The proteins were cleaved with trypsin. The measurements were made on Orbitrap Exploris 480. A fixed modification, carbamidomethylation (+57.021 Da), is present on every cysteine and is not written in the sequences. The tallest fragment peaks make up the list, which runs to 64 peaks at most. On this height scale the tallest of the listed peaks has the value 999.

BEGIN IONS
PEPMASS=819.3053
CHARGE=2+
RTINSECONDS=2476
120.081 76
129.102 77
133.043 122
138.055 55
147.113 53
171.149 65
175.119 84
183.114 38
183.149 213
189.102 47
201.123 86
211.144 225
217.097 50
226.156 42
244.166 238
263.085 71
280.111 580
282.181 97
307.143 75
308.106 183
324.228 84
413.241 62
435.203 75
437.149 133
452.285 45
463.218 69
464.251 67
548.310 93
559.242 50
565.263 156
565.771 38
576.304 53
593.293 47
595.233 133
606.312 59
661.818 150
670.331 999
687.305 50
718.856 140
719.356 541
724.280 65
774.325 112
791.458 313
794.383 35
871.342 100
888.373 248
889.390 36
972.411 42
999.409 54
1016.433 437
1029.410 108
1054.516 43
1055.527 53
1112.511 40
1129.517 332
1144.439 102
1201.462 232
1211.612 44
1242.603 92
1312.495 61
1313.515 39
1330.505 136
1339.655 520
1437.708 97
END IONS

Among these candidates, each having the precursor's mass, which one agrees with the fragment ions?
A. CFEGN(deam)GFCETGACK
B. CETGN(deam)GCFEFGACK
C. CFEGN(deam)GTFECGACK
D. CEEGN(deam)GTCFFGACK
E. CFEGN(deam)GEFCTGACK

C.

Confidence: confident
Assignments:
| m/z | ion |
|---|---|
| 280.11 | a2 |
| 1201.46 | y11 |
| 308.11 | b2 |
| 1330.51 | y12 |
| 437.15 | b3 |
| 595.23 | y5 |
| 133.04 | a1 |
| 1029.41 | y9 |
| 1144.44 | y10 |
| 871.34 | y7 |
| 129.10 | y1-H2O |
| 120.08 | Imm-F |
| 435.20 | y4 |
| 307.14 | y2 |
| 724.28 | y6 |
| 1312.50 | y12-H2O |
| 147.11 | y1 |